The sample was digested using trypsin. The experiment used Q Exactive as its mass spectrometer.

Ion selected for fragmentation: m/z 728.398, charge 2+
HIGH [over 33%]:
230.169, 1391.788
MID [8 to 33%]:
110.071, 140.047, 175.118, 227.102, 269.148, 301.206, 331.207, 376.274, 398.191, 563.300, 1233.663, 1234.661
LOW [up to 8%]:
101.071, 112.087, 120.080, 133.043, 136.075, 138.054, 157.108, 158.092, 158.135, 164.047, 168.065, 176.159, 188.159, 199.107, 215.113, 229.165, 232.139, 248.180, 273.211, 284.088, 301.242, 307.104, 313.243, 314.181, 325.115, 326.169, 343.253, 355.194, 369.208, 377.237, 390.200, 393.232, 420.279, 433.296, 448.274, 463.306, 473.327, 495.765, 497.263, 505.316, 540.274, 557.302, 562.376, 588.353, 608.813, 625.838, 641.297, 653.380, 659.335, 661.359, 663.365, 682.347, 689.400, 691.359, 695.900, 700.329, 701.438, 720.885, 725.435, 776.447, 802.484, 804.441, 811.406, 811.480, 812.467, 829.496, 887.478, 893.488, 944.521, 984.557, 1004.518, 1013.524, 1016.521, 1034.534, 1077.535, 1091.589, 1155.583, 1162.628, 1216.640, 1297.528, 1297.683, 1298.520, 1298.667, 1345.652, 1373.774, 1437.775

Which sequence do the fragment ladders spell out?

Given a precursor m/z of 728.398 and a charge of 2+, the neutral mass equals 1454.781 Da.

Start at 19.018 (water plus a proton) and follow the y series from the C-terminus:
y1 376.274: +357.256 = K(+229.16)
y2 505.316: +129.042 = E
y? 893.488: +388.172 = an unresolved gap
y? 1155.583: +262.095 = tentatively D + F, or M + M, order unknown
Difference between MH+ and the last y ion: 300.21 = A with the terminal +229.16

b ladder, starting at 1.007 for a proton, read from the N-terminus:
b1 301.206: +300.199 = A with the terminal +229.16
b2 448.274: +147.068 = F
b3 563.300: +115.026 = D
b4 691.359: +128.059 = Q
b5 804.441: +113.082 = L/I
Subtracting water and the last b ion from MH+: 633.34 = an unresolved gap

From b 804.441, y 505.316 and the neutral mass: 147.04 = M(+15.99)

The sequence assigned to this spectrum is [+229.1629]-AFDQLM[+15.9949]EK[+229.1629], and its computed mass is 1454.784 Da. The masses do not tell L from I, so that choice is not read from the ladders.

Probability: 99%
Peak annotations: 101.071 immonium Q, 120.080 immonium F, 230.169 whole tag, 273.211 a1, 301.206 b1, 376.274 y1, 420.279 a2, 448.274 b2, 505.316 y2, 563.300 b3, 588.353 y3-CH4SO, 663.365 a4, 691.359 b4, 701.438 y4-CH4SO, 776.447 a5, 804.441 b5, 829.496 y5-CH4SO, 887.478 b6-CH4SO, 893.488 y5, 944.521 y6-CH4SO, 1016.521 b7-CH4SO, 1091.589 y7-CH4SO, 1155.583 y7